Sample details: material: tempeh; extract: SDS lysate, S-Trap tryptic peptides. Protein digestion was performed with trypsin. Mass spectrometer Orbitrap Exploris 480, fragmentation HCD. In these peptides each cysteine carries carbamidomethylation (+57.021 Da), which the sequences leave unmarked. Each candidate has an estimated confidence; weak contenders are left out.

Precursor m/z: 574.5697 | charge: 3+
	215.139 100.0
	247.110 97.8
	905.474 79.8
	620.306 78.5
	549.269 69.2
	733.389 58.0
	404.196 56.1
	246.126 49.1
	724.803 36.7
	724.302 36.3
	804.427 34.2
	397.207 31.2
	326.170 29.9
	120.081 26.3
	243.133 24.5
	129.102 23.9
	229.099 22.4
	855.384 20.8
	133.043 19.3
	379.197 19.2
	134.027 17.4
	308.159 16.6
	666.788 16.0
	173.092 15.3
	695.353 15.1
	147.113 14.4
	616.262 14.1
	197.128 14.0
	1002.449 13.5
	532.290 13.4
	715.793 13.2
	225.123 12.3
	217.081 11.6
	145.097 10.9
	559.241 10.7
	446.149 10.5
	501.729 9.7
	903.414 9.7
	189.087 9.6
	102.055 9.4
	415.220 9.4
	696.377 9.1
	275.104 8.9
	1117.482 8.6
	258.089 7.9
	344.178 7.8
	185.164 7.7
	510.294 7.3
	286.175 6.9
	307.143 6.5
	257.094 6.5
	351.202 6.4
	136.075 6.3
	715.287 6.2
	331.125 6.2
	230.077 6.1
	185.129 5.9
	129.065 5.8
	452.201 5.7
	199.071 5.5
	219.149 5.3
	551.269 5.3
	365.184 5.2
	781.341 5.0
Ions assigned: nothing assigned
Proposed peptides: no reliable match
Measured neutral mass: 1720.687 Da